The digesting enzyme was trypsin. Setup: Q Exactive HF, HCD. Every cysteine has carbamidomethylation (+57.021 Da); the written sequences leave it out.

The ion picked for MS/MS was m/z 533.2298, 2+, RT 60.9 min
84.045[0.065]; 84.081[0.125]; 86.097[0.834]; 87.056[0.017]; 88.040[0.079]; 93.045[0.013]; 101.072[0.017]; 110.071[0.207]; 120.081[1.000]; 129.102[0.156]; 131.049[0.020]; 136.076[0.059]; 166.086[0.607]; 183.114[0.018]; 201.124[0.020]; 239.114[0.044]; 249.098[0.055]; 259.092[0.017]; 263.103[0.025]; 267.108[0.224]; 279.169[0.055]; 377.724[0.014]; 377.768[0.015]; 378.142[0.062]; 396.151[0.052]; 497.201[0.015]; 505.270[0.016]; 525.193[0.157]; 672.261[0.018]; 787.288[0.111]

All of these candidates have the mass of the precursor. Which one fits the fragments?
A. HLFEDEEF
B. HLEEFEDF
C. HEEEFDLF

Option C, HEEEFDLF.

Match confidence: very strong
Fragment annotation:
imm. E-H2O: 84.045
imm. L/I: 86.097
imm. D: 88.040
imm. H: 110.071
imm. F: 120.081
y1: 166.086
a2: 239.114
b2-H2O: 249.098
internal EE: 259.092
b4++: 263.103
b2: 267.108
y2: 279.169
b3-H2O: 378.142
b3: 396.151
a4: 497.201
b4: 525.193
b5: 672.261
b6: 787.288